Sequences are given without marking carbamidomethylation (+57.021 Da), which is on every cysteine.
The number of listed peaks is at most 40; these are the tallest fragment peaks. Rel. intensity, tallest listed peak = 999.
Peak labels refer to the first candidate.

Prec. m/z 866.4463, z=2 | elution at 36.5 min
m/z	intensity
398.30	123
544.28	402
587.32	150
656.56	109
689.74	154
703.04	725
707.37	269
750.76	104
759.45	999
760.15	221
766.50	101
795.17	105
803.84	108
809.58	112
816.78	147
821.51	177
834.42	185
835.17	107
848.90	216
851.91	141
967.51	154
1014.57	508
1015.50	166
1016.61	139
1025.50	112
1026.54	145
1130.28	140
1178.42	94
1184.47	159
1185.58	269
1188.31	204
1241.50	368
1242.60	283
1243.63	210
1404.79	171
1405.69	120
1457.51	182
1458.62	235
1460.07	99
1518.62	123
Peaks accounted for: 544.28 y5+; 707.37 y6+; 1014.57 y8+; 1184.47 y10+; 1241.50 y11+; 1404.79 y12+; 703.04 y12++; 759.45 y13++; 1025.50 b9+; 1188.31 b10+; 1457.51 b13+; 587.32 b6-H2O+; 1015.50 y8+ isotope; 1242.60 y11+ isotope; 1405.69 y12+ isotope
Ranked matches:
1) TLLYGGIFCYPGDKK (confidence 99%)
Modified residues: only the fixed ones
Taxon: Trypanosoma brucei
Precursor neutral mass: 1730.878 Da

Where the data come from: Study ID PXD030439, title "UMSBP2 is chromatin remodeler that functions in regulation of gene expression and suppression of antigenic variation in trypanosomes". Sample species: Trypanosoma brucei. Cleaved with trypsin. MS2 spectra: CID, acquired on LTQ Orbitrap. Expect fragment mass errors of up to 0.5 m/z.